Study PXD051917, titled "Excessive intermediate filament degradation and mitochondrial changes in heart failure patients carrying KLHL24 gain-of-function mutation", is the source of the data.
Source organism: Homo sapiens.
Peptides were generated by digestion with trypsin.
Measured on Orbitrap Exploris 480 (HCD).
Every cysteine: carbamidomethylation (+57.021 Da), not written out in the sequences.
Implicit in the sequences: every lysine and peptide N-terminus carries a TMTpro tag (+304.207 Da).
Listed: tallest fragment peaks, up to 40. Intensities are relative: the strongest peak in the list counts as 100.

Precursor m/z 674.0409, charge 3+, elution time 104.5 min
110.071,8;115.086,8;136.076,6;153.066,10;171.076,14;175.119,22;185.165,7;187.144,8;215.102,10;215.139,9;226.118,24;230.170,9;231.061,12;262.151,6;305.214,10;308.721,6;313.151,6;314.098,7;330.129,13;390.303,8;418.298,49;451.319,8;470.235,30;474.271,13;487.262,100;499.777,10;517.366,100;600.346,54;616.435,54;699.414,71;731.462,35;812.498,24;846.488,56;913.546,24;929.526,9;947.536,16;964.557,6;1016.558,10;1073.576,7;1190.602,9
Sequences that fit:
1. LVVDDTCTLVIPQSR (prob. 99%)
Formula: C81[13C]7H151N21[15N]2O28S
Monoisotopic mass: 2019.0995 Da
Mass error: +0.7 ppm
Matched intensity: 86%
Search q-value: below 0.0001
Protein: Titin (TTN, Q8WZ42)
Location: 17100-17114
Protein's organism: Homo sapiens
Observed mass: 2019.101 Da
Explained peaks:
- 175.119: y1
- 262.151: y2
- 487.262: y4
- 600.346: y5
- 699.414: y6
- 812.498: y7
- 913.546: y8
- 1073.576: y9
- 418.298: b1
- 517.366: b2
- 616.435: b3
- 731.462: b4
- 846.488: b5
- 947.536: b6
- 470.235: y4-NH3
- 929.526: b6-H2O
- 1190.602: b8-H2O
- 390.303: a1
- 187.144: internal TL-CO
- 215.102: internal VD
- 215.139: internal TL
- 226.118: internal PQ
- 231.061: internal DD
- 313.151: internal PQS
- 330.129: internal VDD
- 305.214: whole tag